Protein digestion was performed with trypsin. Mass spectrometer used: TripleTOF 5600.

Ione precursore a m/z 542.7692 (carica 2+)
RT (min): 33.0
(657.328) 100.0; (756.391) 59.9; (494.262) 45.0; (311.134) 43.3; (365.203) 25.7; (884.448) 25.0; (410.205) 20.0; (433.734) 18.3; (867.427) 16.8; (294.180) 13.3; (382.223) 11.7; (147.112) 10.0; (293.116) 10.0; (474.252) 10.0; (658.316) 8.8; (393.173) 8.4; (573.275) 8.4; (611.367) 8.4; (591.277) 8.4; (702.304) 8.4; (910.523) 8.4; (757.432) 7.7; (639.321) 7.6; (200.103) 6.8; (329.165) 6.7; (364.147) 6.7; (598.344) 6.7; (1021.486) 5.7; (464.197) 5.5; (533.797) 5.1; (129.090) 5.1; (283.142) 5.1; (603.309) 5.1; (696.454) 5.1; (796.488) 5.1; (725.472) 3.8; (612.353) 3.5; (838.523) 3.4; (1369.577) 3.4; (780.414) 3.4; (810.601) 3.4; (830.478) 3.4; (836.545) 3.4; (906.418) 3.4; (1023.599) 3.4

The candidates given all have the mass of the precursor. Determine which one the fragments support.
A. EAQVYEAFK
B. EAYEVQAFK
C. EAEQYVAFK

Choose A, EAQVYEAFK.

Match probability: 99%
Peak annotations: y1 at 147.112; int. AQ at 200.103; y2 at 294.180; b3-H2O at 311.134; y5++ at 329.165; int. YEA at 364.147; b4-H2O at 410.205; y4 at 494.262; b5 at 591.277; y5 at 657.328; b6-H2O at 702.304; y6 at 756.391; y7-NH3 at 867.427; y7 at 884.448